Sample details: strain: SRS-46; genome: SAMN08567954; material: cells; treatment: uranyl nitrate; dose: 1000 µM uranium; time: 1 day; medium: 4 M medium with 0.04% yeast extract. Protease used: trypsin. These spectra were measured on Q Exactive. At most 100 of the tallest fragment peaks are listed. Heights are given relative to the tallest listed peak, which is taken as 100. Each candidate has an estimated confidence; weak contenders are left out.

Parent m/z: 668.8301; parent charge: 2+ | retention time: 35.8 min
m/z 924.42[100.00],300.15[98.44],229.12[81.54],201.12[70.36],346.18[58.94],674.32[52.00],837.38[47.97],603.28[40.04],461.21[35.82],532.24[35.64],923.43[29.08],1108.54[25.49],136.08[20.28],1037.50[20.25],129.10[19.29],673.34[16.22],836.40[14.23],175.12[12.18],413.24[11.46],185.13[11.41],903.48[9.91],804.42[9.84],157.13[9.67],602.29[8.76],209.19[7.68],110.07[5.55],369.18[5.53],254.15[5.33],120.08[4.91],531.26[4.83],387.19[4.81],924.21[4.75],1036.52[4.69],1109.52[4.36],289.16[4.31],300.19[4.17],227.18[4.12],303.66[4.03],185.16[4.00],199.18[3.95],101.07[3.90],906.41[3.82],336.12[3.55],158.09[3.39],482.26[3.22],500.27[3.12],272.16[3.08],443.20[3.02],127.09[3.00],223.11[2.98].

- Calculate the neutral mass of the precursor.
  The m/z less the proton mass (1.00728), all multiplied by 2, is 1335.646 Da.

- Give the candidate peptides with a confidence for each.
    DIALSYAAAN[Deamidated]GGGR (very high, 99%)

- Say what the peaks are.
  m/z 136.08: Imm-Y
m/z 157.13: int(IA-CO)
m/z 158.09: y1-NH3
m/z 175.12: y1
m/z 185.13: int(IA)
m/z 201.12: a2
m/z 229.12: b2
m/z 272.16: a3
m/z 289.16: y3
m/z 300.15: b3
m/z 346.18: y4
m/z 413.24: b4
m/z 461.21: y5
m/z 482.26: b5-H2O
m/z 500.27: b5
m/z 532.24: y6
m/z 603.28: y7
m/z 674.32: y8
m/z 837.38: y9
m/z 906.41: y10-H2O
m/z 924.42: y10
m/z 1037.50: y11
m/z 1108.54: y12

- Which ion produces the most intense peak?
  For m/z 924.42, the assignment is y10: the last 10 residues (SYAAANGGGR), charge 1+.

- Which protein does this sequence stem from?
  Ketol-acid reductoisomerase (NADP(+)) (ilvC, A0A2S8ITY7, Burkholderia cepacia), residues 162 to 175 (not unique: other genes encoding it, 2).

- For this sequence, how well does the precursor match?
  The calculated m/z equals 668.8282; accordingly, the error equals +2.8 ppm.

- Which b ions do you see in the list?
  b2, b3, b4 and b5.